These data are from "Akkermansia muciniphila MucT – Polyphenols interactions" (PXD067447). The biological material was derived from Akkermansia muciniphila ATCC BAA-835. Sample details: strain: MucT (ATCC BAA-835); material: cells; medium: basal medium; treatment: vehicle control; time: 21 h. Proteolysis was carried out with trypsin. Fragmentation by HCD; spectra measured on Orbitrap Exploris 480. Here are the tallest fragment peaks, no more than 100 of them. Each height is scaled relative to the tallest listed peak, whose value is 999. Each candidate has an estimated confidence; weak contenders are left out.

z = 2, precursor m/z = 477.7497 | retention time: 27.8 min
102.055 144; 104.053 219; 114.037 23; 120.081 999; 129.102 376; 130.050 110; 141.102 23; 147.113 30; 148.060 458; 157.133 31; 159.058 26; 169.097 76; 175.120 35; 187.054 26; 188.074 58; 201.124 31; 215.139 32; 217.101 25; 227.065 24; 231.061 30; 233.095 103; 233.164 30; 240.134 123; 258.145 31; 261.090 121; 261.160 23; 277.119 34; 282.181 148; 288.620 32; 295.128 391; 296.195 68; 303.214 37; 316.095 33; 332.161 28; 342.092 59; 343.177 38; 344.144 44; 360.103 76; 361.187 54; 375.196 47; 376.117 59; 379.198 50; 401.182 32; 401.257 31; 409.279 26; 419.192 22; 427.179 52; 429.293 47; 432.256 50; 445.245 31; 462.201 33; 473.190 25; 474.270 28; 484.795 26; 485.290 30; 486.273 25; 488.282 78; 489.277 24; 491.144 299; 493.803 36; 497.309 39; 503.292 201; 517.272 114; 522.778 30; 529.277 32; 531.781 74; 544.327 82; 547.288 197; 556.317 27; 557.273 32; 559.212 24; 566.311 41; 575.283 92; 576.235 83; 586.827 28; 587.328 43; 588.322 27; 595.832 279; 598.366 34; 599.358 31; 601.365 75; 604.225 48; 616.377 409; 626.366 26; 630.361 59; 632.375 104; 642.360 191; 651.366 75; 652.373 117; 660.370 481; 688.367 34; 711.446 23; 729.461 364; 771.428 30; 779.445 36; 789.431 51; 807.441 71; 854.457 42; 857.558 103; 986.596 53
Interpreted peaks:
y(1) +E: 148.06
y(2) +F: 295.13
b(3) +KSY: 379.20
b(5) +PA: 547.29
b(6) +L: 660.37
b(7) +F: 807.44
y(1)-H2O: 130.05
y(2)-H2O: 277.12
b(3)-H2O: 361.19
b(5)-H2O: 529.28
b(6)-H2O: 642.36
b(7)-H2O: 789.43
a(6): 632.38
a(7): 779.45
PAL internal: 282.18
YPA internal: 332.16
SYPA internal: 419.19
YPAL internal: 445.25
imm. E: 102.06
imm. F: 120.08
Best match: KSYPALFE
Probability: 99%
Lower-ranked matches: none
Calculated mass: 953.4858 Da; Error: -1.0 ppm; Cleavages seen: 4 of 7; From protein: Phosphoenolpyruvate-protein phosphotransferase (Amuc_1756, B2UML8)
Further peaks fit a co-eluting peptide: MEDDIICTEKIIAERK, charge 4, m/z 477.50; its peaks: y(1) 147.11, b(2) 261.09, y(2) 303.21, b(3) 376.12, y(3) 432.26, b(4) 491.14, y(4) 503.29, b(5) 604.23, y(5) 616.38, y(6) 729.46, y(7) 857.56, y(8) 986.60